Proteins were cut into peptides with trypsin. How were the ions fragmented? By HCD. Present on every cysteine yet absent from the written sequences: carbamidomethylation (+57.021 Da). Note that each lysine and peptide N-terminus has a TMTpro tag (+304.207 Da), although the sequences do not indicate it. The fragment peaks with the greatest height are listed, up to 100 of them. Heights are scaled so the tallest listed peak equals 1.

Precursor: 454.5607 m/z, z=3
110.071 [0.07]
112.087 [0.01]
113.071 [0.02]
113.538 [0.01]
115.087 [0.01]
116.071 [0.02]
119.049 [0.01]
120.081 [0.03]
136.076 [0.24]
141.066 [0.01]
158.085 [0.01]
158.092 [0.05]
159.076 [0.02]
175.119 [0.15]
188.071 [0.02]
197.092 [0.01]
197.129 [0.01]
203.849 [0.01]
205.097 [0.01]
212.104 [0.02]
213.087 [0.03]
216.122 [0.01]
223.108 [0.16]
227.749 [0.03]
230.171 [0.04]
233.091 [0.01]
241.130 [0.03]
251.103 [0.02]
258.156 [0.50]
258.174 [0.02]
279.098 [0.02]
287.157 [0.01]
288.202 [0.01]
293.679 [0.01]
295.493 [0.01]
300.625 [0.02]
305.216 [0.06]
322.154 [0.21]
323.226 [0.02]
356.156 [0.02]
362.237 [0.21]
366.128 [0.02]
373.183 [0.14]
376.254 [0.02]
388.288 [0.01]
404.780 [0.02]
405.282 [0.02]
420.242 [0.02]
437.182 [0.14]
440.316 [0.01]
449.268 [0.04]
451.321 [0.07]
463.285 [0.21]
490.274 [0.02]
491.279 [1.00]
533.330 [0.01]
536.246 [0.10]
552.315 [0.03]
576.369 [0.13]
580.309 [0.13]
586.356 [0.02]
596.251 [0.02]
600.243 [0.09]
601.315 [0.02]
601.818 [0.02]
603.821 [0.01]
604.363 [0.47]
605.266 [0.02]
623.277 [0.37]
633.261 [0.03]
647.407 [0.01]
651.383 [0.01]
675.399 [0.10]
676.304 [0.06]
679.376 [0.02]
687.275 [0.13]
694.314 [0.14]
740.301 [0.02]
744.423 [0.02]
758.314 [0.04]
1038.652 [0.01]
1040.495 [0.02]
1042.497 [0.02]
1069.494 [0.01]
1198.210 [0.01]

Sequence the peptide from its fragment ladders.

Neutral precursor mass: 1360.660 Da, from m/z 454.5607 at charge 3+.

y ladder from the C-terminus, baseline water + proton = 19.018:
y1 175.119: +156.101 = R
y2 322.154: +147.035 = M(+15.99)
y3 437.182: +115.028 = D
y4 600.243: +163.061 = Y
y5 687.275: +87.032 = S
y6 758.314: +71.039 = A
Step from the last y ion to MH+: 603.35 = a gap (could be L/I + W, after taking off the terminal +304.21, in either order)

b ladder as read from the N-terminus, with a proton (1.007) as the base:
b1 362.237: +361.230 = G with the terminal +304.21
b2 491.279: +129.042 = E
b3 604.363: +113.084 = L/I
b4 675.399: +71.036 = A

So the match is GELASYDM[Oxidation]R, and its mass works out to 1360.662 Da. These steps cannot tell L from I.

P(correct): 0.99
Interpreted peaks: 112.087 -> immonium R-NH3, 136.076 -> immonium Y, 141.066 -> int AS-H2O, 158.092 -> y1-NH3+, 159.076 -> int AS, 175.119 -> y1+, 223.108 -> int SY-CO, 233.091 -> int SY-H2O, 251.103 -> int SY, 258.156 -> y2-CH4SO+, 279.098 -> int YD, 300.625 -> y4++, 305.216 -> cleaved tag, 322.154 -> y2+, 362.237 -> b1+, 366.128 -> int SYD, 373.183 -> y3-CH4SO+, 437.182 -> y3+, 463.285 -> a2+, 491.279 -> b2+, 536.246 -> y4-CH4SO+, 576.369 -> a3+, 586.356 -> b3-H2O+, 600.243 -> y4+, 604.363 -> b3+, 623.277 -> y5-CH4SO+, 647.407 -> a4+, 675.399 -> b4+, 687.275 -> y5+, 694.314 -> y6-CH4SO+, 740.301 -> y6-H2O+, 744.423 -> b5-H2O+, 758.314 -> y6+